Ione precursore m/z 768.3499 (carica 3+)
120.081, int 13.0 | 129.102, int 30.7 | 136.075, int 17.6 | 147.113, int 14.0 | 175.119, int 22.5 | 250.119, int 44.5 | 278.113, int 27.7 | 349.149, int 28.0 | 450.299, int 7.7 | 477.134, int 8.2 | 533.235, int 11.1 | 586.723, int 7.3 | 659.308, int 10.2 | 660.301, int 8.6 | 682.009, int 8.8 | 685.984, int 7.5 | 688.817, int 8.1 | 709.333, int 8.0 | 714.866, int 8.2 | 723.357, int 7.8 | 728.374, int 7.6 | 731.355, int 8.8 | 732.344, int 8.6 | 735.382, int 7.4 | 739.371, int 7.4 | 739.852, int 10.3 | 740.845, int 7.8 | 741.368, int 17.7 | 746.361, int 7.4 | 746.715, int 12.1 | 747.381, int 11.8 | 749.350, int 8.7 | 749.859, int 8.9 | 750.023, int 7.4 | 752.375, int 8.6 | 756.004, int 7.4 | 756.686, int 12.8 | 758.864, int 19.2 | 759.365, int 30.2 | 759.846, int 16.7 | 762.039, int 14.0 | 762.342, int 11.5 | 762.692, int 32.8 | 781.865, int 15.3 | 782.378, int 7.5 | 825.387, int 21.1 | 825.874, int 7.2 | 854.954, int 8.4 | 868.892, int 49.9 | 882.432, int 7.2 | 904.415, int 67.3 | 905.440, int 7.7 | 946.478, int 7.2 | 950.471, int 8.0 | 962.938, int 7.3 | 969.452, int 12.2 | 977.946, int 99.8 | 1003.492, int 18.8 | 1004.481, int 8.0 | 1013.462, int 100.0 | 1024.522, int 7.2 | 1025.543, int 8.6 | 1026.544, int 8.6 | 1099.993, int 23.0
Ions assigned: 175.119 [y1], 688.817 [y11++], 781.865 [y12++], 825.387 [y13++], 868.892 [y14++], 904.415 [y15++], 977.946 [y16++], 1013.462 [y17++], 278.113 [b2], 349.149 [b3], 250.119 [a2], 762.342 [precursor-H2O+++], 120.081 [imm F], 136.075 [imm Y]
Peptide call: NYAFASSWSTSYSGYRYHR (confidence 90%)
Modifications: none; Chemical formula: C105H139N29O31; Calculated mass: 2302.0192 Da; Precursor error: +3.8 ppm; Share of listed intensity explained: 49%; Bonds covered: 8 of 18; Order not fixed by the main ion series: N1-Y2, S9-H18

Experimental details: The sample: run type: standard. Fragment ions were generated by HCD. These are synthetic peptides, not a digest.